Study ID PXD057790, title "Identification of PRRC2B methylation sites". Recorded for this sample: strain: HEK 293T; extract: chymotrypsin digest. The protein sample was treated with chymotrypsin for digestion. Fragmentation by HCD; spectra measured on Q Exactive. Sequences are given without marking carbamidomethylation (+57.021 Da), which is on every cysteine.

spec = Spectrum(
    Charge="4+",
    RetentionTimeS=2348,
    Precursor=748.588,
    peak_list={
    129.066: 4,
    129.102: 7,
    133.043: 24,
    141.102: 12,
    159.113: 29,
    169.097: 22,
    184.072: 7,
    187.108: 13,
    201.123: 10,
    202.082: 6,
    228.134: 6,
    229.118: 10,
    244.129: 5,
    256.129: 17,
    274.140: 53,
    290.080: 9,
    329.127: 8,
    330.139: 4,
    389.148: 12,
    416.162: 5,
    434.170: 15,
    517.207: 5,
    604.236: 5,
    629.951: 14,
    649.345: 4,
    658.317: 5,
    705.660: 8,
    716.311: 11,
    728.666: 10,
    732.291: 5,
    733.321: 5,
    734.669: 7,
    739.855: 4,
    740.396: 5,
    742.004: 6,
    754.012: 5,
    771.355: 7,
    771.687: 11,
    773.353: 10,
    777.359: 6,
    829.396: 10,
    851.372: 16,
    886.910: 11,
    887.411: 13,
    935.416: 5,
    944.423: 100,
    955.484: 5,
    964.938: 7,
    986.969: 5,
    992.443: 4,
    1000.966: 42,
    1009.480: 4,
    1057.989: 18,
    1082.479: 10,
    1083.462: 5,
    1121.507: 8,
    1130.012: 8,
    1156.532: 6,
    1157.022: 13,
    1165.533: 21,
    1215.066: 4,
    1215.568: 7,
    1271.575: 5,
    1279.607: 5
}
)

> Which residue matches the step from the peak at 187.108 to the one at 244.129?
Observed 57.021, residue mass 57.021, matched to glycine (G).

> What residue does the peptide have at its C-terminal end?
It is serine (S).

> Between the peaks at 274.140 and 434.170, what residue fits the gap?
The gap comes to 160.030. The residue that fits is cysteine (C) with carbamidomethylation, residue mass 160.031.

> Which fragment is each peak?
b17(2+) 944.423; y3 274.140; b18(2+) 1000.966; a2 159.113; C(cam) immonium 133.043; b2-H2O 169.097; b22(2+) 1165.533; b19(2+) 1057.989; y3-H2O 256.129; y4 434.170; b17(3+) 629.951; b22-NH3(2+) 1157.022; b2 187.108; b16(2+)+i 887.411; VEC internal 389.148; b13(2+) 716.311; b16(2+) 886.910; b15(2+) 829.396; DI internal 229.118; b10 1082.479; DI-CO internal 201.123; EC internal 290.080; b21-NH3(2+) 1121.507; CPA internal 329.127; b19(3+) 705.660; b21(2+) 1130.012; NS-H2O internal 184.072; b20(3+) 734.669; b23(2+)+i 1215.568; NS internal 202.082; IN internal 228.134; b22-H2O(2+) 1156.532; b22(3+) 777.359; y21(3+) 754.012; y4-H2O 416.162; b17-H2O(2+) 935.416; b7 732.291; b3 244.129; y7 733.321; GA internal 129.066; NSGA internal 330.139; b23(2+) 1215.066

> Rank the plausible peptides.
SVGCNVDGRHPHDIIDDINSGAVECPAS (99%)

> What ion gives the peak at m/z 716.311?
The peak at m/z 716.311 is the ion b13(2+), which here means the first 13 residues (SVGCNVDGRHPHD), charge 2+.

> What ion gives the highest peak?
At m/z 944.423 the ion is b17(2+), which denotes the first 17 residues (SVGCNVDGRHPHDIIDD), charge 2+.

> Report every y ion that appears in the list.
y3, y4, y7 and y21.

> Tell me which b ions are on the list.
b2, b3, b7, b10, b13, b15, b16, b17, b18, b19, b20, b21, b22 and b23.